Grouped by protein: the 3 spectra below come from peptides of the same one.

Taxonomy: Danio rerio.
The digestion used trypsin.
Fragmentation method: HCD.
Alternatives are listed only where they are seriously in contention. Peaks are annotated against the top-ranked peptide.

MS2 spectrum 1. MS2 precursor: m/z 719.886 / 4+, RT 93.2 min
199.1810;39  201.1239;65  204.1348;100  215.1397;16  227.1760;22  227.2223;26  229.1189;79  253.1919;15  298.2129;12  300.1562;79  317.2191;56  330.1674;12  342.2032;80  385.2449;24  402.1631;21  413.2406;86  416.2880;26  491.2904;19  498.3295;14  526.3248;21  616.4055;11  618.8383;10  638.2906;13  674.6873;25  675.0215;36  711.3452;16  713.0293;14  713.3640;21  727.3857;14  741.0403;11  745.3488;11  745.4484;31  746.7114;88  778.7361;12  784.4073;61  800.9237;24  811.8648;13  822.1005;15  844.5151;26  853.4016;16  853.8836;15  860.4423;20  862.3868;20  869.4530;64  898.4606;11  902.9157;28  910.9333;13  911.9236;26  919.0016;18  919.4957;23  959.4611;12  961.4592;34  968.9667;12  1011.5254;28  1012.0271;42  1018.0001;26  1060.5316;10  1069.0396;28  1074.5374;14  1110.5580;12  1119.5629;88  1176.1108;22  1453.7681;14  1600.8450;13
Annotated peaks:
m/z 204.13: y2+
m/z 317.22: y3+
m/z 416.29: y4+
m/z 616.41: y6+
m/z 745.45: y7+
m/z 844.52: y8+
m/z 491.29: y9++
m/z 1453.77: y14+
m/z 727.39: y14++
m/z 1600.85: y15+
m/z 800.92: y15++
m/z 869.45: y16++
m/z 1011.53: y19++
m/z 674.69: y19+++
m/z 1069.04: y20++
m/z 713.03: y20+++
m/z 1119.56: y21++
m/z 746.71: y21+++
m/z 1176.11: y22++
m/z 784.41: y22+++
m/z 822.10: y23+++
m/z 860.44: y24+++
m/z 298.21: b3+
m/z 413.24: b4+
m/z 526.32: b5+
m/z 498.33: y5-NH3+
m/z 618.84: y12-NH3++
m/z 1060.53: y20-NH3++
m/z 1110.56: y21-H2O++
m/z 385.24: a4+
m/z 199.18: internal-LI-CO
m/z 201.12: internal-TV
m/z 215.14: internal-IT
m/z 227.18: internal-LI
m/z 229.12: internal-LD
m/z 300.16: internal-ALD
m/z 330.17: internal-ITD
m/z 342.20: internal-LDL
m/z 402.16: internal-TDGQ
m/z 675.02: y19+++ iso1
m/z 713.36: y20+++ iso1
m/z 1012.03: y19++ iso1
Potential peptides:
1) IALDLITDGQVHFAEQGSHVETVVIGK (confident, 99%)

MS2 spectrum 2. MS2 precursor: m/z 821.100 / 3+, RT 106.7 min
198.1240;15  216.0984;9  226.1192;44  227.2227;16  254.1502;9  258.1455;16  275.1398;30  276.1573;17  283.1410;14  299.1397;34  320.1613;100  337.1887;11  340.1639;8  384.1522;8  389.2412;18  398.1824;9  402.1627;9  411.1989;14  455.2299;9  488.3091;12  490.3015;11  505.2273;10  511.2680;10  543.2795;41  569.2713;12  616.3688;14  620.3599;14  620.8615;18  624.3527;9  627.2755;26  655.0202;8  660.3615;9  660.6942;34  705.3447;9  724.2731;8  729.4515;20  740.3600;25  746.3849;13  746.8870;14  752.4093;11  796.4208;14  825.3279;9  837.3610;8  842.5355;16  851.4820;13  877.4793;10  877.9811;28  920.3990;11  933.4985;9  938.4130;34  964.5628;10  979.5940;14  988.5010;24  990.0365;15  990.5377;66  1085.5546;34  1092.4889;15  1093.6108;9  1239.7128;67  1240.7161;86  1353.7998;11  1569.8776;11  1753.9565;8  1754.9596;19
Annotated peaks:
m/z 276.16: y2+
m/z 389.24: y3+
m/z 488.31: y4+
m/z 616.37: y5+
m/z 729.45: y6+
m/z 842.54: y7+
m/z 979.59: y8+
m/z 490.30: y8++
m/z 1239.71: y10+
m/z 620.36: y10++
m/z 1753.96: y16+
m/z 877.48: y16++
m/z 990.04: y18++
m/z 320.16: b3+
m/z 258.15: y2-H2O+
m/z 216.10: internal-GAS
m/z 283.14: internal-PQG
m/z 340.16: internal-PQGG
m/z 398.18: internal-PYH
m/z 411.20: internal-PQGGA
m/z 511.27: internal-IPYH
m/z 624.35: internal-PYHII
m/z 752.41: internal-PYHIIQ
m/z 620.86: y10++ iso1
m/z 1240.72: y10+ iso1
Potential peptides:
1) GVYYPQGGASEIPYHIIQVLEK (confident, 99%)

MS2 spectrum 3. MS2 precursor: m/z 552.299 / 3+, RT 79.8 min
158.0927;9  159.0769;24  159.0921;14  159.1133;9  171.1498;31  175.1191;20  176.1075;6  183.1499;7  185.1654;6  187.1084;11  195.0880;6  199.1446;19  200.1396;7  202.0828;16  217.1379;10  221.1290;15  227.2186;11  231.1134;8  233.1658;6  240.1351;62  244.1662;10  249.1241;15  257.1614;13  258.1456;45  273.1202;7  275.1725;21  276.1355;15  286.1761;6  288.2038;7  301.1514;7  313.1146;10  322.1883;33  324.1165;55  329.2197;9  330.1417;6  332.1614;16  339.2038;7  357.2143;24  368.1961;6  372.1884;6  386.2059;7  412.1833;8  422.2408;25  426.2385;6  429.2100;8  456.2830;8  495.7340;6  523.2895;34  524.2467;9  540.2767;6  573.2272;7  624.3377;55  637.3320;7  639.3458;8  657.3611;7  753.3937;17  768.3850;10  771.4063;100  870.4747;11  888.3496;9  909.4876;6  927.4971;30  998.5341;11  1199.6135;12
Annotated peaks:
m/z 275.17: y2+
m/z 422.24: y3+
m/z 523.29: y4+
m/z 624.34: y5+
m/z 771.41: y6+
m/z 386.21: y6++
m/z 870.47: y7+
m/z 927.50: y8+
m/z 998.53: y9+
m/z 1199.61: y11+
m/z 159.08: b2+
m/z 258.15: b3+
m/z 357.21: b4+
m/z 456.28: b5+
m/z 657.36: b7+
m/z 257.16: y2-H2O+
m/z 753.39: y6-H2O+
m/z 909.49: y8-H2O+
m/z 240.14: b3-H2O+
m/z 339.20: b4-H2O+
m/z 639.35: b7-H2O+
m/z 768.39: b9-NH3+
m/z 329.22: a4+
m/z 159.11: internal-SV-CO
m/z 171.15: internal-VV-CO
m/z 187.11: internal-SV
m/z 199.14: internal-VV
m/z 202.08: internal-SN
m/z 221.13: internal-FT-CO
m/z 231.11: internal-FT-H2O
m/z 249.12: internal-FT
m/z 273.12: internal-SNA
m/z 276.14: internal-FQ
m/z 286.18: internal-SVV
m/z 301.15: internal-VSN
m/z 330.14: internal-SNAG
m/z 372.19: internal-VSNA
Potential peptides:
1) ASVVVSNAGVFTTFQK (confident, 99%)

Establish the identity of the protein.
Inactive all-trans-retinol 13,14-reductase (retsatl, B0S6C5).

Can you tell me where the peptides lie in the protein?
IALDLITDGQVHFAEQGSHVETVVIGK (130-156), GVYYPQGGASEIPYHIIQVLEK (282-303), ASVVVSNAGVFTTFQK (341-356).

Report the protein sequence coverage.
The sequence coverage is 65 of 604 residues, equal to 11%.